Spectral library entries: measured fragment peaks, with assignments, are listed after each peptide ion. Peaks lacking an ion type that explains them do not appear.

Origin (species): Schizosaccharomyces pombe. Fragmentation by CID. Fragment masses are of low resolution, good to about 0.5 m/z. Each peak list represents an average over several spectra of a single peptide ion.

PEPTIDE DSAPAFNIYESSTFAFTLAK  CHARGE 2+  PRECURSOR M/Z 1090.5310
432.4 (73) y(4)
650.4 (194) y(6)
651.3 (34) y(6) 13C
703.4 (88) b(7)
799.5 (91) b(8)-NH3
816.3 (87) b(8)
898.6 (158) y(8)
899.4 (52) y(8) 13C
954.1 (1000) y(17) 2+
979.3 (83) b(9)
985.6 (117) y(9)
986.4 (80) y(9) 13C
989.6 (203) y(18) 2+
1055.5 (46) y(10)-NH3
1195.5 (57) b(11)
1201.3 (317) y(11)
1364.4 (531) y(12)
1365.7 (316) b(13)-H2O
1477.8 (112) y(13)
1512.7 (55) b(14)-H2O
1591.6 (330) y(14)
1592.7 (136) y(14) 13C
1601.8 (102) b(15)
1602.7 (70) b(15) 13C
1945.1 (39) b(18)-H2O
Confidence: 99%

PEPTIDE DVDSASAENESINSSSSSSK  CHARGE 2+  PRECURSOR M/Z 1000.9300
582.3 (144) y(6)
669.5 (270) y(7) or y(13)-H2O 2+
757.5 (142) y(15) 2+ or b(8)-H2O
783.4 (584) y(8)
884.9 (277) y(18)-H2O 2+
893.9 (247) y(18) 2+
896.3 (163) y(9)
983.3 (1000) y(10)
1018.2 (316) b(10)
1200.4 (253) b(12)-H2O
1218.4 (371) b(12)
1226.6 (448) y(12)
1355.6 (379) y(13)
1402.6 (204) b(14)-NH3
1506.9 (42) b(15)
1513.7 (429) y(15)
Confidence: 99%

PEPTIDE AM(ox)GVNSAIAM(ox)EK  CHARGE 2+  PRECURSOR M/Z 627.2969
219.1 (101) b(2)
276.2 (130) y(2) or b(3)
347.2 (176) a(4)
375.2 (176) b(4)
423.3 (229) y(3)
424.2 (57) y(3) 13C
472.2 (58) b(5)-NH3
489.3 (73) b(5)
494.2 (708) y(4)
495.2 (189) y(4) 13C
559.3 (72) b(6)-NH3
582.8 (50) y(11)-H2O 2+
591.6 (354) y(11) 2+
607.4 (351) y(5)
618.2 (782) p-H2O 2+
678.3 (248) y(6)
743.4 (218) b(8)-NH3
744.3 (54) b(8)-NH3 13C
760.5 (153) b(8)
765.4 (338) y(7)
766.4 (88) y(7) 13C
831.3 (61) b(9)
879.4 (1000) y(8)
880.4 (256) y(8) 13C
978.4 (150) b(10) or y(9)
1035.5 (847) y(10)
1036.5 (312) y(10) 13C
1107.4 (58) b(11)
Confidence: 99%

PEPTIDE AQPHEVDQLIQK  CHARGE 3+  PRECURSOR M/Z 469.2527
183.1 (28) b(2)-NH3
200.2 (56) b(2)
388.4 (24) y(3)
509.7 (21) b(9) 2+
595.1 (59) y(10)-H2O 2+
604.0 (1000) y(10) 2+
630.5 (21) b(11) 2+
Confidence: 99%

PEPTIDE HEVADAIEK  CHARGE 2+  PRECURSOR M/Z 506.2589
239.1 (93) a(2)
249.1 (296) b(2)-H2O
258.1 (109) y(2)-H2O
267.1 (562) b(2)
276.2 (95) y(2)
348.2 (193) b(3)-H2O
366.2 (121) b(3)
437.2 (26) b(4)
460.2 (386) y(4)
461.2 (62) y(4) 13C
497.5 (233) p-H2O 2+
552.2 (334) b(5)
553.2 (69) b(5) 13C
575.3 (34) y(5)
623.2 (142) b(6)
624.3 (38) b(6) 13C
646.3 (230) y(6)
647.3 (60) y(6) 13C
736.2 (255) b(7)
737.3 (90) b(7) 13C
745.3 (1000) y(7)
746.4 (322) y(7) 13C
856.3 (37) y(8)-H2O
865.3 (271) b(8)
866.2 (155) b(8) 13C
874.3 (484) y(8)
875.3 (194) y(8) 13C
Confidence: 99%

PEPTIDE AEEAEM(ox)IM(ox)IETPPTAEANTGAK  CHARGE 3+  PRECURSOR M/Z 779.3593
519.9 (98) y(11)-H2O 2+
528.9 (1000) y(11) 2+
579.3 (187) y(12) 2+
641.1 (143) b(11) 2+
700.4 (98) y(14) 2+
761.4 (165) y(8)
790.4 (114) b(7)
824.1 (42) b(15) 2+
830.6 (49) y(16) 2+
937.5 (77) b(8)
938.4 (56) b(8) 13C
1031.4 (123) b(19) 2+
1050.5 (103) b(9)
1056.5 (383) y(11)
1179.5 (115) b(10)
1180.6 (53) b(10) 13C
1262.5 (91) b(11)-H2O
1280.4 (306) b(11)
1281.5 (121) b(11) 13C
Confidence: 99%